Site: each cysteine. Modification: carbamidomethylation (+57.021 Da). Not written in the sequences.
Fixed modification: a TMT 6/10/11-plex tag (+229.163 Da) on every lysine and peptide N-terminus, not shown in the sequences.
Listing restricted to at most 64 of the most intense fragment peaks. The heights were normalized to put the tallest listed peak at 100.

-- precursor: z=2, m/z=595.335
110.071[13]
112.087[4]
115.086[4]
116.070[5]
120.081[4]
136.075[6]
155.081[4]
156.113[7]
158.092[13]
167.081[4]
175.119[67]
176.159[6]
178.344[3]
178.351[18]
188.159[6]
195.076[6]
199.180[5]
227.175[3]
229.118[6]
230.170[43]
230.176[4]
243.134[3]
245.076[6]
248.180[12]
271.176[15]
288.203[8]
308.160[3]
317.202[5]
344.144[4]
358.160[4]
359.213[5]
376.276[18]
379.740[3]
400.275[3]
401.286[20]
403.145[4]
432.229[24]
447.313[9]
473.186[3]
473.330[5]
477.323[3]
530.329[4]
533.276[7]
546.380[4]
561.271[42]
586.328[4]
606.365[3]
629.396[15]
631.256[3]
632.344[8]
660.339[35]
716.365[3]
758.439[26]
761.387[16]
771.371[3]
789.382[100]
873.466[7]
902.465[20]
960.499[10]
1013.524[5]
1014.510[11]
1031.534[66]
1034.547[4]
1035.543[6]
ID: SDEVEIIR, probability 0.99
Mods: only the fixed ones
Formula: C48[13C]4H89N12[15N]O18
Theoretical neutral mass: 1188.6553 Da
Intensity explained: 66%
Backbone bonds with an ion: 7 of 7
Protein match: Collagen alpha-1(VI) chain (Col6a1, Q04857)
Location: 93-100
Protein's organism: Mus musculus
Measured neutral mass: 1188.655 Da
Fragment matches:
110.071[13] = none
112.087[4] = R-NH3 immonium
115.086[4] = none
116.070[5] = none
120.081[4] = none
136.075[6] = none
155.081[4] = none
156.113[7] = none
158.092[13] = y1-NH3
167.081[4] = none
175.119[67] = y1
176.159[6] = none
178.344[3] = none
178.351[18] = none
188.159[6] = none
195.076[6] = none
199.180[5] = internal II-CO
227.175[3] = internal II
229.118[6] = internal EV
230.170[43] = intact tag
230.176[4] = none
243.134[3] = internal EI
245.076[6] = internal DE
248.180[12] = none
271.176[15] = y2-NH3
288.203[8] = y2
308.160[3] = none
317.202[5] = b1
344.144[4] = internal DEV
358.160[4] = internal EVE
359.213[5] = none
376.276[18] = none
379.740[3] = none
400.275[3] = none
401.286[20] = y3
403.145[4] = none
432.229[24] = b2
447.313[9] = none
473.186[3] = internal DEVE
473.330[5] = none
477.323[3] = none
530.329[4] = y4
533.276[7] = a3
546.380[4] = none
561.271[42] = b3
586.328[4] = precursor-H2O++
606.365[3] = none
629.396[15] = y5
631.256[3] = none
632.344[8] = a4
660.339[35] = b4
716.365[3] = none
758.439[26] = y6
761.387[16] = a5
771.371[3] = b5-H2O
789.382[100] = b5
873.466[7] = y7
902.465[20] = b6
960.499[10] = none
1013.524[5] = none
1014.510[11] = none
1031.534[66] = none
1034.547[4] = none
1035.543[6] = none

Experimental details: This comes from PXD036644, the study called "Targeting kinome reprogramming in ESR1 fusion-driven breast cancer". Organisms in this study: Homo sapiens and Mus musculus. The study profiles proteome, phosphoproteome and enriched kinome of estrogen receptor-positive breast cancer patient-derived xenograft tumors, including ESR1 fusion-driven models, to find kinase reprogramming that could be targeted. Tumors were compared in multiplexed TMT experiments with deep fractionation and by targeted kinobead assays. Sample conditions: material: patient-derived xenograft tumor; clinical group: ER-positive breast cancer; fraction: 05. The proteins were cleaved with trypsin. Instrument = LTQ Orbitrap; fragmentation = HCD.